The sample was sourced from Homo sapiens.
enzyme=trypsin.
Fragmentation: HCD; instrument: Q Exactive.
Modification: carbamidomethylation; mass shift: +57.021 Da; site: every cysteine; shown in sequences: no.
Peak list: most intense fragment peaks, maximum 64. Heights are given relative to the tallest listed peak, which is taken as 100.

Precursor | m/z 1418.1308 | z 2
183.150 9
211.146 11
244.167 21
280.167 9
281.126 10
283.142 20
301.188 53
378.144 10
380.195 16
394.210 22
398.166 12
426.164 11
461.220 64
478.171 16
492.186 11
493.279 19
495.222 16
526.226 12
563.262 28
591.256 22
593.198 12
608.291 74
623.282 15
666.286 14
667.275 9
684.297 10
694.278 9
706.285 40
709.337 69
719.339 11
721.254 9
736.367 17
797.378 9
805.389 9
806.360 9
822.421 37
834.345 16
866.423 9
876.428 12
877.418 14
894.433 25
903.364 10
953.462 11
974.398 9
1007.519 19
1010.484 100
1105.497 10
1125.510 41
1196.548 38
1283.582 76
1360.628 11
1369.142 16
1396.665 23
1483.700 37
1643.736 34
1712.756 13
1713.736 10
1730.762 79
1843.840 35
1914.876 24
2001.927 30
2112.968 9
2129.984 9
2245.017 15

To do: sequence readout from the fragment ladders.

Taking the precursor at m/z 1418.1308 with its charge of 2+, we get a neutral mass of 2834.247 Da.

In the y series, reading runs from the C-terminus and begins at water plus a proton (19.018):
y2 244.167: +225.149 = maybe K + P; order not shown
y3 301.188: +57.021 = G
y4 461.220: +160.032 = C(+57.02)
y5 608.291: +147.071 = F
y6 709.337: +101.046 = T
y7 822.421: +113.084 = L/I
y8 953.462: +131.041 = M
y9 1010.484: +57.022 = G
y10 1125.510: +115.026 = D
y11 1196.548: +71.038 = A
y12 1283.582: +87.034 = S
y13 1396.665: +113.083 = L/I
y14 1483.700: +87.035 = S
y15 1643.736: +160.036 = C(+57.02)
y16 1730.762: +87.026 = S
y17 1843.840: +113.078 = L/I
y18 1914.876: +71.036 = A
y19 2001.927: +87.051 = S
y20 2129.984: +128.057 = Q
y21 2245.017: +115.033 = D
Between the last y ion and the whole peptide (MH+): 590.24 = a stretch of undetermined residues

Reading from the N-terminal end, the b series starts at a proton (1.007):
b2 211.146: +210.139 = maybe L/I + P; order not shown
b3 378.144: +166.998 = S(+79.97)
b4 492.186: +114.042 = N
b5 591.256: +99.070 = V
b6 706.285: +115.029 = D
b7 834.345: +128.060 = Q
b ion 1105.497: +271.152 = a stretch of undetermined residues

The steps fix [210.139]S[Phospho]NVDQSALSCSLSADGMLTFCG[225.149], where a mass stands for residues that they leave open. Leu and Ile weigh the same, so both are written L.

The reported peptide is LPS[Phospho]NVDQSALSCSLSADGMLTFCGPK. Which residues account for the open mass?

- LP: calculated 210.137, observed 210.139
- PK: calculated 225.148, observed 225.149
Whole peptide: calculated 2834.233 Da, measured 2834.247.

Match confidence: near certain, 98%
Marked peaks: [(244.167, "y2"), (301.188, "y3"), (461.220, "y4"), (608.291, "y5"), (709.337, "y6"), (822.421, "y7"), (953.462, "y8"), (1010.484, "y9"), (1125.510, "y10"), (1196.548, "y11"), (1283.582, "y12"), (1396.665, "y13"), (1483.700, "y14"), (1643.736, "y15"), (1730.762, "y16"), (1843.840, "y17"), (1914.876, "y18"), (2001.927, "y19"), (2129.984, "y20"), (2245.017, "y21"), (211.146, "b2"), (378.144, "b3"), (492.186, "b4"), (591.256, "b5"), (706.285, "b6"), (834.345, "b7"), (1105.497, "b10"), (805.389, "y7-NH3"), (1712.756, "y16-H2O"), (1713.736, "y16-NH3"), (280.167, "b3-H3PO4"), (394.210, "b4-H3PO4"), (493.279, "b5-H3PO4"), (736.367, "b7-H3PO4"), (903.364, "b8-H2O"), (894.433, "b9-H3PO4"), (974.398, "b9-H2O"), (1007.519, "b10-H3PO4"), (183.150, "a2"), (563.262, "a5"), (1369.142, "p-H3PO4++"), (478.171, "internal-PS[Phospho]NV"), (593.198, "internal-PS[Phospho]NVD"), (721.254, "internal-PS[Phospho]NVDQ")]